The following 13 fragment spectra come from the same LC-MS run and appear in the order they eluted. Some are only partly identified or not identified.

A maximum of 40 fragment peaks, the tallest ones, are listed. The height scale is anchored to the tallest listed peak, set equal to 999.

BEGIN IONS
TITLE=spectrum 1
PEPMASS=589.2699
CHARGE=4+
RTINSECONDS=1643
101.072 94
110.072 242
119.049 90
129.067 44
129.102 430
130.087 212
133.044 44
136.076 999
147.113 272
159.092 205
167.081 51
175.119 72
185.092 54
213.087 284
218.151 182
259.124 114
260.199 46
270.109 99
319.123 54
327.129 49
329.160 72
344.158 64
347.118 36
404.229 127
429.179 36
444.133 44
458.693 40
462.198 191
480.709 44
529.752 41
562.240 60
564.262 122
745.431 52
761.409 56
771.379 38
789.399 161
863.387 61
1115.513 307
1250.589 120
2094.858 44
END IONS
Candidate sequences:
1. KVDHTHAPN[Deamidated]GGYPDGNQC[Carbamidomethyl]WAK picked at isotope +1 (confidence 90%)
From protein: BIG2 domain-containing protein (HMPREF9195_00010, A0AA87TFW0)
Peak assignments: 101.072 [immonium Q]; 110.072 [immonium H]; 129.102 [y1-H2O]; 130.087 [y1-NH3]; 133.044 [immonium C(cam)]; 136.076 [immonium Y]; 147.113 [y1]; 159.092 [immonium W]; 185.092 [PN[Deamidated]-CO internal]; 213.087 [PN[Deamidated] internal]; 218.151 [y2]; 270.109 [PN[Deamidated]G internal]; 319.123 [C[Carbamidomethyl]W-CO internal]; 327.129 [PN[Deamidated]GG internal]; 347.118 [C[Carbamidomethyl]W internal]; 404.229 [y3]; 480.709 [y8-H2O^2]; 529.752 [b10^2]; 564.262 [y4]; 761.409 [a7]; 771.379 [b7-H2O]; 789.399 [b7]; 863.387 [y7]; 1115.513 [b11]

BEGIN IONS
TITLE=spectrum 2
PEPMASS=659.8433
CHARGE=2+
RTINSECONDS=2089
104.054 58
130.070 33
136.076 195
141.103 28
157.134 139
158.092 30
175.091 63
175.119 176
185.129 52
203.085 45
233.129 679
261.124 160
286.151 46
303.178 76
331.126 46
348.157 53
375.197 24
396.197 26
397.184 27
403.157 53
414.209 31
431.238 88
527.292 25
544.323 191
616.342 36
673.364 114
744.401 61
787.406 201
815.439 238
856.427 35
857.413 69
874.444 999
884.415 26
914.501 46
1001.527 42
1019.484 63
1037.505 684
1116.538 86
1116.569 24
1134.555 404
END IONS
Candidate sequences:
1. MANSVAQQIAER picked at isotope +1 (confidence 70%)
2. MAN[Deamidated]SVAQQIAER (confidence 20%)
The extra dalton could be deamidation or an isotope peak.
From protein: Methyl-accepting transducer domain-containing protein (HMPREF9195_00232, A0AA87NN29)
Peak assignments, assuming the first: 104.054 [immonium M]; 158.092 [y1-NH3]; 175.091 [a2]; 175.119 [y1]; 203.085 [b2]; 286.151 [y2-H2O]; 375.197 [y3]; 616.342 [y5]; 744.401 [y6]; 815.439 [y7]; 914.501 [y8]; 1001.527 [y9]

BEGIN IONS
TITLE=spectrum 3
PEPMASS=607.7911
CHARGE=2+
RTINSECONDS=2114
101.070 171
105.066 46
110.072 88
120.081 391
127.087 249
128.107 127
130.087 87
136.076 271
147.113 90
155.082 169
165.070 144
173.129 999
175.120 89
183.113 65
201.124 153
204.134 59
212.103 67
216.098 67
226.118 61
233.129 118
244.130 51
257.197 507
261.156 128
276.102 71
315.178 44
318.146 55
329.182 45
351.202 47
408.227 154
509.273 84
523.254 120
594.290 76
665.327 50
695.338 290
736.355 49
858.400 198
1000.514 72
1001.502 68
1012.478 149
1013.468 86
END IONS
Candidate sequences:
1. VTDYAAAN[Deamidated]GFGK (confidence 99%)
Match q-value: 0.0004 | From protein: Leucine--tRNA ligase (leuS, A0AA87NR26)
Peak assignments: 120.081 [immonium F]; 130.087 [y1-NH3]; 136.076 [immonium Y]; 147.113 [y1]; 173.129 [a2]; 183.113 [b2-H2O]; 201.124 [b2]; 204.134 [y2]; 351.202 [y3]; 408.227 [y4]; 523.254 [y5]; 594.290 [y6]; 665.327 [y7]

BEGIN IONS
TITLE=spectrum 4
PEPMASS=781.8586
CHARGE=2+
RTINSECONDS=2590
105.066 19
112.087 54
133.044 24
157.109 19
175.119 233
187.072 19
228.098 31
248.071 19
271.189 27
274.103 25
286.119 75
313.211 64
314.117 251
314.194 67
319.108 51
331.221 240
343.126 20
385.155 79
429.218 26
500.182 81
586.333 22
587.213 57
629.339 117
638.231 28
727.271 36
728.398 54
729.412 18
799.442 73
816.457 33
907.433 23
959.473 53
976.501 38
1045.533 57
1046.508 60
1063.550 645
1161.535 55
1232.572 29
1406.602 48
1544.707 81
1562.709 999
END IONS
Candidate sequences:
1. C[Pyro-carbamidomethyl]AVADSC[Carbamidomethyl]AVSLDRR (confidence 70%)
Peak assignments: 112.087 [immonium R-NH3]; 133.044 [immonium C(cam)]; 157.109 [y1-H2O]; 175.119 [y1]; 187.072 [AD internal]; 248.071 [SC[Carbamidomethyl] internal]; 274.103 [ADS internal]; 286.119 [a3]; 313.211 [y2-H2O]; 314.117 [b3]; 314.194 [y2-NH3]; 319.108 [SC[Carbamidomethyl]A internal]; 331.221 [y2]; 385.155 [b4]; 429.218 [y3-NH3]; 500.182 [b5]; 587.213 [b6]; 629.339 [y5-NH3]; 799.442 [y7-NH3]; 959.473 [y8-NH3]; 976.501 [y8]; 1045.533 [y9-H2O]; 1046.508 [y9-NH3]; 1161.535 [y10-NH3]; 1232.572 [y11-NH3]; 1562.709 [precursor]

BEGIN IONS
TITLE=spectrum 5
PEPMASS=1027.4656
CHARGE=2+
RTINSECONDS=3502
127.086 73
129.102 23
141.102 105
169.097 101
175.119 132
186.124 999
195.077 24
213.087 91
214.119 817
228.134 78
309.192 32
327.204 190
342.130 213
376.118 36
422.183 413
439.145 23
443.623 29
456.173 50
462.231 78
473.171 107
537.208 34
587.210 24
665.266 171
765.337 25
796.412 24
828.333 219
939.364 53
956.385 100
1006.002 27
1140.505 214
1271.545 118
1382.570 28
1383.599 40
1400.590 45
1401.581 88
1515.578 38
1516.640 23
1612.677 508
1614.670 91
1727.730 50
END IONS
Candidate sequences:
1. NVINPDEMIAQYGADSC[Carbamidomethyl]R picked at isotope +1 (confidence 99%)
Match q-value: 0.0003 | From protein: Leucine--tRNA ligase (leuS, A0AA87NR26)
Peak assignments: 175.119 [y1]; 186.124 [a2]; 213.087 [PD internal]; 214.119 [b2]; 228.134 [IN internal]; 309.192 [b3-H2O]; 327.204 [b3]; 342.130 [PDE internal]; 376.118 [DEM internal]; 422.183 [y3]; 456.173 [NPDE internal]; 473.171 [PDEM internal]; 537.208 [y4]; 665.266 [y6]; 765.337 [b7-NH3]; 828.333 [y7]; 939.364 [y8-NH3]; 956.385 [y8]; 1140.505 [y10]; 1271.545 [y11]; 1382.570 [y12-H2O]; 1400.590 [y12]; 1612.677 [y14]

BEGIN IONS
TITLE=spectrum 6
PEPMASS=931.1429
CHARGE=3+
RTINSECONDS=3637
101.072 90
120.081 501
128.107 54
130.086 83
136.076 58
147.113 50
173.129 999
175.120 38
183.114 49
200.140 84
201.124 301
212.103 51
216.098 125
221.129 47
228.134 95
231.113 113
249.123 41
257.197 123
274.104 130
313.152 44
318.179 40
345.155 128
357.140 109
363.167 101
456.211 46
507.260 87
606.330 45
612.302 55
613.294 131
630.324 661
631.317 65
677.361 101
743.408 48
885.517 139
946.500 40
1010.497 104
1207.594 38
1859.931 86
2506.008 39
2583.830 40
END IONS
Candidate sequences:
1. TVTGDTVLNNQTHFFVSSVIPNTNGK picked at isotope +1 (confidence 55%)
Peak assignments: 101.072 [immonium Q]; 120.081 [immonium F]; 130.086 [y1-NH3]; 147.113 [y1]; 173.129 [a2]; 183.114 [b2-H2O]; 200.140 [LN-CO internal]; 201.124 [b2]; 212.103 [PN internal]; 216.098 [NT internal]; 228.134 [LN internal]; 274.104 [TGD internal]; 313.152 [PNT internal]; 318.179 [y3]; 456.211 [b5-H2O]; 613.294 [y6-NH3]; 630.324 [y6]; 743.408 [y7]

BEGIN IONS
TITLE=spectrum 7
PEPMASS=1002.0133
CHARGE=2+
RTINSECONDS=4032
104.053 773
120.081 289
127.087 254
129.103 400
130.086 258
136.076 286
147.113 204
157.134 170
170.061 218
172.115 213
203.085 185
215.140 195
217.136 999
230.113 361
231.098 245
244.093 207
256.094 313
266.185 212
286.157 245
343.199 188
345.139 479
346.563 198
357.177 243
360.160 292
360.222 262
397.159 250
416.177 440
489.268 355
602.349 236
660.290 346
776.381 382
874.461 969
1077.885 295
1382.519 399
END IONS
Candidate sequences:
1. MLDSAAALN[Deamidated]QITGNIENVK (confidence 65%)
2. MLDSAAALNQ[Deamidated]ITGNIENVK (confidence 15%)
Peak assignments, assuming the first: 104.053 [immonium M]; 129.103 [y1-H2O]; 130.086 [y1-NH3]; 147.113 [y1]; 215.140 [IT internal]; 217.136 [a2]; 230.113 [SAA internal]; 244.093 [N[Deamidated]Q internal]; 343.199 [y3-NH3]; 345.139 [DSAA internal]; 357.177 [LN[Deamidated]Q internal]; 360.160 [b3]; 360.222 [y3]; 489.268 [y4]; 602.349 [y5]; 660.290 [b7]; 874.461 [y8]

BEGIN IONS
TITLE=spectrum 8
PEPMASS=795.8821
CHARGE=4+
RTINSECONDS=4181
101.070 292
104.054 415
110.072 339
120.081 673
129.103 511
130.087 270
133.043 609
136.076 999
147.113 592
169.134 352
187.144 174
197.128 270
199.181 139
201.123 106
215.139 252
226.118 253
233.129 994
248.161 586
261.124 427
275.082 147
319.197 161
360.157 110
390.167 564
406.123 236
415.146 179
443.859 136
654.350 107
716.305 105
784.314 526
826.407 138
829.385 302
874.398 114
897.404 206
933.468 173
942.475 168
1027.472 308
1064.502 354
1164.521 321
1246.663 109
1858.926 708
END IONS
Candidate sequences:
1. ITVSGVSAPVPYEMYLC[Carbamidomethyl]FHSDGNAYTATK picked at isotope +2 (confidence 90%)
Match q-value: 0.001 | From protein: Lipoprotein (HMPREF9195_00857, A0AA87NMN1)
Peak assignments: 104.054 [immonium M]; 110.072 [immonium H]; 120.081 [immonium F]; 129.103 [y1-H2O]; 130.087 [y1-NH3]; 133.043 [immonium C(cam)]; 136.076 [immonium Y]; 147.113 [y1]; 187.144 [a2]; 197.128 [b2-H2O]; 201.123 [TV internal]; 215.139 [b2]; 233.129 [PY-CO internal]; 248.161 [y2]; 261.124 [PY internal]; 319.197 [y3]; 390.167 [PYE internal]; 654.350 [y6]; 874.398 [y15^2]; 1027.472 [y10]; 1164.521 [y11]

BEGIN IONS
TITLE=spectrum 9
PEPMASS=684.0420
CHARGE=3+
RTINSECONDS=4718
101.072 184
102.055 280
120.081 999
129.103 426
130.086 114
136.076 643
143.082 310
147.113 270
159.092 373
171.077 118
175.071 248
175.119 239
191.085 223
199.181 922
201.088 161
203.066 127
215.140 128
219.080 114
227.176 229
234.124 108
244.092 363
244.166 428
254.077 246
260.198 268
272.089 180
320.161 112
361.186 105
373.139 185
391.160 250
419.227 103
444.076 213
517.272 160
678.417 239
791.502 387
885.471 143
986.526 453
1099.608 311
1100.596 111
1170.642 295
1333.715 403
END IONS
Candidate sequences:
1. LLENFVYALTEQDRIPK picked at isotope +1 (confidence 99%)
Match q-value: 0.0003 | From protein: Selenium metabolism protein YedF (HMPREF9195_00115, A0AA87TG10)
Peak assignments: 101.072 [immonium Q]; 102.055 [immonium E]; 120.081 [immonium F]; 129.103 [y1-H2O]; 130.086 [y1-NH3]; 136.076 [immonium Y]; 147.113 [y1]; 199.181 [a2]; 215.140 [LT internal]; 227.176 [b2]; 244.092 [EN internal]; 244.166 [y2]; 361.186 [NFV internal]; 391.160 [ENF internal]; 885.471 [y7]; 986.526 [y8]; 1099.608 [y9]; 1170.642 [y10]; 1333.715 [y11]

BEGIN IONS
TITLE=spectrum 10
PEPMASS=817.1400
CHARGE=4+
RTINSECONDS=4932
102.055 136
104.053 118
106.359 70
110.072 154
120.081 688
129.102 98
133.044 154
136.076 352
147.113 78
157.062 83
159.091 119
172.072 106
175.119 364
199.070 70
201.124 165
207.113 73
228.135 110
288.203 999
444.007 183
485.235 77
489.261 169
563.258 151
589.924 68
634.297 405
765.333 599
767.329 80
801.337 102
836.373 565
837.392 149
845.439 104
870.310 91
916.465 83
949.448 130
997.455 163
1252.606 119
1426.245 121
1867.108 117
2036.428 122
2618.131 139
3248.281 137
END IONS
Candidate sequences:
1. IENFHC[Carbamidomethyl]PVIAAVN[Deamidated]GFALGGGC[Carbamidomethyl]ELAMAC[Carbamidomethyl]DIR picked at isotope +2 (confidence 65%)
2. IENFHC[Carbamidomethyl]PVIAAVNGFALGGGC[Carbamidomethyl]ELAMAC[Carbamidomethyl]DIR picked at isotope +3 (confidence 25%)
The extra dalton could be deamidation or an isotope peak.
From protein: 3-hydroxybutyryl-CoA dehydratase (HMPREF9195_00257, A0AA87TFH5)
Peak assignments, assuming the first: 102.055 [immonium E]; 104.053 [immonium M]; 110.072 [immonium H]; 120.081 [immonium F]; 133.044 [immonium C(cam)]; 172.072 [GGG internal]; 175.119 [y1]; 228.135 [LGG internal]; 288.203 [y2]; 563.258 [y4]; 634.297 [y5]; 765.333 [y6]; 801.337 [b6]; 836.373 [y7]; 949.448 [y8]; 997.455 [b8]; 1252.606 [b11]

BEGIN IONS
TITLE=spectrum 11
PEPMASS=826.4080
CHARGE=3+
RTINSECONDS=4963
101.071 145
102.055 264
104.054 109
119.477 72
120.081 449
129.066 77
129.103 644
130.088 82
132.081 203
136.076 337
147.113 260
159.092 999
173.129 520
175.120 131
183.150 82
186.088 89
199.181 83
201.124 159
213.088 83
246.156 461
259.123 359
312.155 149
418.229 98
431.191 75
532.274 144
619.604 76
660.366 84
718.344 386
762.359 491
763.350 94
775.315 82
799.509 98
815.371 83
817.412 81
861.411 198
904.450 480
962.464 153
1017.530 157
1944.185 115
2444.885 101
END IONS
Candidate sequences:
1. SKEDGVESLAQWELSVWNAAEK picked at isotope +1 (confidence 90%)
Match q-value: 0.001 | From protein: Uncharacterized protein (HMPREF9195_00673, A0AA87NUT8)
Peak assignments: 101.071 [immonium Q]; 102.055 [immonium E]; 129.103 [y1-H2O]; 130.088 [y1-NH3]; 147.113 [y1]; 159.092 [immonium W]; 418.229 [y4]; 532.274 [y5]; 718.344 [y6]; 817.412 [y7]; 904.450 [y8]; 1017.530 [y9]

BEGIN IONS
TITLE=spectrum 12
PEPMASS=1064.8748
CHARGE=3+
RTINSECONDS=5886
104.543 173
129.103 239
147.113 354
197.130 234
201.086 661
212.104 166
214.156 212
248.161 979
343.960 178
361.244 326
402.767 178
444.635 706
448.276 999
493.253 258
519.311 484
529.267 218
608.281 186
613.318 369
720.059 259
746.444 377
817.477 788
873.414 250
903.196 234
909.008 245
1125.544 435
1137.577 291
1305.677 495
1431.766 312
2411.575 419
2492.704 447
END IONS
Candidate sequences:
1. QLN[Deamidated]GSIATQAASVAESSSAIEEMVANIASITK (confidence 75%)
2. QLNGSIATQ[Deamidated]AASVAESSSAIEEMVANIASITK (confidence 10%)
From protein: Methyl-accepting chemotaxis protein (HMPREF9195_00228, A0AA87TFH6)
Peak assignments, assuming the first: 129.103 [y1-H2O]; 147.113 [y1]; 201.086 [AE internal]; 214.156 [a2]; 248.161 [y2]; 361.244 [y3]; 448.276 [y4]; 519.311 [y5]; 746.444 [y7]; 817.477 [y8]; 1125.544 [b12-H2O]; 1305.677 [y12]

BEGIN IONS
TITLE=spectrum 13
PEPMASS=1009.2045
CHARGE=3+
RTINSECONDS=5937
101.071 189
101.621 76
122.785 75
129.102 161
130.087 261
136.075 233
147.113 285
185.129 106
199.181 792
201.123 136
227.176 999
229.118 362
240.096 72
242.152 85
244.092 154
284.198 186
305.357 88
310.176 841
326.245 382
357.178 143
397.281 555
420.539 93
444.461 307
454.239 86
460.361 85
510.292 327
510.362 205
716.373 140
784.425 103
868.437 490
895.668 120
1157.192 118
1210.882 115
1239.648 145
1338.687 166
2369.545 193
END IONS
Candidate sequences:
1. LIVALDYDTLDQAAALVEQLGDSVTVYK picked at isotope +2 (confidence 85%)
2. LIVALDYDTLDQAAALVEQ[Deamidated]LGDSVTVYK picked at isotope +1 (confidence 5%)
The extra dalton could be deamidation or an isotope peak.
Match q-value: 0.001 | From protein: Orotidine 5'-phosphate decarboxylase (pyrF, A0AA87NRT9)
Peak assignments, assuming the first: 101.071 [immonium Q]; 129.102 [y1-H2O]; 130.087 [y1-NH3]; 136.075 [immonium Y]; 147.113 [y1]; 185.129 [AL internal]; 199.181 [a2]; 201.123 [VT internal]; 227.176 [b2]; 229.118 [LD internal]; 242.152 [QL internal]; 244.092 [DQ internal]; 284.198 [IVA internal]; 310.176 [y2]; 326.245 [b3]; 357.178 [LDQ internal]; 397.281 [b4]; 510.292 [y4]; 510.362 [b5]; 868.437 [y8]

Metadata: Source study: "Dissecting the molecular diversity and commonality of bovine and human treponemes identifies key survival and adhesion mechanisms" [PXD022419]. Recorded for this sample: material: cell pellet. Proteins were subjected to digestion with trypsin. Spectra were acquired on Q Exactive.